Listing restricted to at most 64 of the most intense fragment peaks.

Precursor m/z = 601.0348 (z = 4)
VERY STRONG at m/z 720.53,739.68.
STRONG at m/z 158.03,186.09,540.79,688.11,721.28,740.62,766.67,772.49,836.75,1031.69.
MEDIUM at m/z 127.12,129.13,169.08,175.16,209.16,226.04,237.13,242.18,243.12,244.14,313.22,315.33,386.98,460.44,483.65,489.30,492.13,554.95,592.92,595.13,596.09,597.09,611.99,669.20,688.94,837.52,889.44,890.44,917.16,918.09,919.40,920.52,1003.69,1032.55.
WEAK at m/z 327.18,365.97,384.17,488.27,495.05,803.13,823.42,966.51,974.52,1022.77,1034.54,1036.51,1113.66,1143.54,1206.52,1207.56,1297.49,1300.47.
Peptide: NAGPGGDGGNRGGKGDDFPWWKR (confident, 99%)
Mods: none; Calculated mass: 2400.1108 Da; Backbone bonds with an ion: 14 of 22; From protein: Mitochondrial inner membrane m-AAA protease component AFG3L1 (Afg3l1, Q920A7); Location: 104-126; Species: Mus musculus; Observed mass: 2400.110 Da
Peak identities: 175.16 y1 +R, 489.30 y3 +WK, 772.49 y5 +PW, 386.98 y5++, 919.40 y6 +F, 460.44 y6++, 1034.54 y7 +D, 1206.52 y9 +GD, 803.13 y13++, 592.92 y15+++ +GN, 917.16 y16++ +G, 611.99 y16+++, 974.52 y17++ +D, 669.20 y18+++ +G, 1031.69 y19++ +G, 688.11 y19+++, 720.53 y20+++ +P, 739.68 y21+++ +G, 186.09 b2 +NA, 243.12 b3 +G, 169.08 b2-NH3, 226.04 b3-NH3, 158.03 a2, 1207.56 y9 13C

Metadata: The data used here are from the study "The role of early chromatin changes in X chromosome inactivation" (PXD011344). Sample species: Mus musculus. Proteins were cut into peptides with trypsin. The measurements used Orbitrap Fusion as the mass spectrometer and HCD for fragmentation. Expect fragment mass errors of up to 0.5 m/z.